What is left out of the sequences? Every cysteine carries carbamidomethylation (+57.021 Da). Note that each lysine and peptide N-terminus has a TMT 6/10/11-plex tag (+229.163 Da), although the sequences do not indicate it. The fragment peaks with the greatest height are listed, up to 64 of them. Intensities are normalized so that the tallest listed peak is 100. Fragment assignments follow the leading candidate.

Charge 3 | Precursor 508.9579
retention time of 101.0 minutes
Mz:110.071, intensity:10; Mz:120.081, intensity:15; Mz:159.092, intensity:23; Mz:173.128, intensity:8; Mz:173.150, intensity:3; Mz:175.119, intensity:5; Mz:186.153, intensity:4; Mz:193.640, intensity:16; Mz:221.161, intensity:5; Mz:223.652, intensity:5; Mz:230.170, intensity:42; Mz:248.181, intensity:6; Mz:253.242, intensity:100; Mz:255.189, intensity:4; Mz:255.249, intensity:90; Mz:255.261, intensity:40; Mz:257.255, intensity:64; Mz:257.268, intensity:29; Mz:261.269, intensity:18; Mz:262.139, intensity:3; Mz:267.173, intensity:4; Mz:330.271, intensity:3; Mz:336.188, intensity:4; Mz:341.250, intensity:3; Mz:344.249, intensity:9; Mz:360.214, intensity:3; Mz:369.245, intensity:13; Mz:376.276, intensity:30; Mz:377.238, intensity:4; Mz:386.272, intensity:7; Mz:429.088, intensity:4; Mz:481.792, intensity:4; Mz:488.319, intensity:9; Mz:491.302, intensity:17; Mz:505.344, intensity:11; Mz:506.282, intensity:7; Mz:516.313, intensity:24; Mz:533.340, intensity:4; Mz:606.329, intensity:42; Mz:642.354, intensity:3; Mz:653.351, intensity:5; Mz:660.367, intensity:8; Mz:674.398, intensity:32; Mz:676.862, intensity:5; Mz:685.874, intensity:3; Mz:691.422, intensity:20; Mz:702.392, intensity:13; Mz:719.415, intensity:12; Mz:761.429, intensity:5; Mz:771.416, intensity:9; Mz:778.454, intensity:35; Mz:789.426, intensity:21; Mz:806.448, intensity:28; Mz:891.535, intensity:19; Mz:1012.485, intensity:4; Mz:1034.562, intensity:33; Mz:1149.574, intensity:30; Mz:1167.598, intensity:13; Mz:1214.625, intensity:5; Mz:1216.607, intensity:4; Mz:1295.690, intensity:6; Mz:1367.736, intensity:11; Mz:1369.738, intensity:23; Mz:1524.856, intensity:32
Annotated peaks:
* 376.276 = y1 +K
* 491.302 = y2 +D
* 606.329 = y3 +D
* 386.272 = b1 +R
* 193.640 = b1²⁺
* 533.340 = b2 +F
* 267.173 = b2²⁺
* 719.415 = b3 +W
* 360.214 = b3²⁺
* 806.448 = b4 +S
* 1034.562 = b6 +ID
* 1149.574 = b7 +D
* 516.313 = b2-NH3
* 702.392 = b3-NH3
* 789.426 = b4-NH3
* 505.344 = a2
* 691.422 = a3
* 778.454 = a4
* 1524.856 = parent
* 120.081 = immonium F
* 159.092 = immonium W
* 230.170 = cleaved tag
Putative peptide: RFWSIDDK 99%
PTMs: only the fixed ones
Mass error: +1.1 ppm
Intensity explained: 43%
Bond coverage: 7 of 7
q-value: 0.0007

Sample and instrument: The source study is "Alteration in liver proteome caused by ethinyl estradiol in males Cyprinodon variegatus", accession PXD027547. Organism of origin: Cyprinodon variegatus. Conditions of this sample: run type: fraction series; material: liver; sex: male; TMT mix: 5 ethinyl estradiol 100 ng/L pools and 5 solvent control (DMSO) pools; time: 7 days exposure. The digest was prepared with trypsin. Note that the instrument was LTQ Orbitrap Elite.